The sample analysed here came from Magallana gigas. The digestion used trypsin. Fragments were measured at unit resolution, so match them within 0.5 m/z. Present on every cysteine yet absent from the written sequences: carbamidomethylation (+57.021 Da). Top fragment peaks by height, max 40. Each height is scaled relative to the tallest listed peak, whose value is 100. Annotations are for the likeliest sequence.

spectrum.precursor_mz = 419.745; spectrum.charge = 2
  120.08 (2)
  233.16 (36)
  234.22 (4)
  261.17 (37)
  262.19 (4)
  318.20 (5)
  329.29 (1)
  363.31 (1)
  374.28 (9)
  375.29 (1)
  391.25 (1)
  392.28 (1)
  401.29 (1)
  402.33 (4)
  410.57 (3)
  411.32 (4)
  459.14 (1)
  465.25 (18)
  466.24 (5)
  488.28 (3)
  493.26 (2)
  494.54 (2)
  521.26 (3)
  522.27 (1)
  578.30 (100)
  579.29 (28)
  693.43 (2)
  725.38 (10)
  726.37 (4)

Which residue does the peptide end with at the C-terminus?
Lysine, symbol K.

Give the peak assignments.
120.08: imm. F
233.16: a2
261.17: y2 or b2
318.20: y3
374.28: b3
375.29: b3+i
465.25: y4
466.24: y4+i
521.26: b4
578.30: y5
579.29: y5+i
725.38: y6
726.37: y6+i

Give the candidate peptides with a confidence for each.
IFLFGNK
Estimated confidence: firm, 99%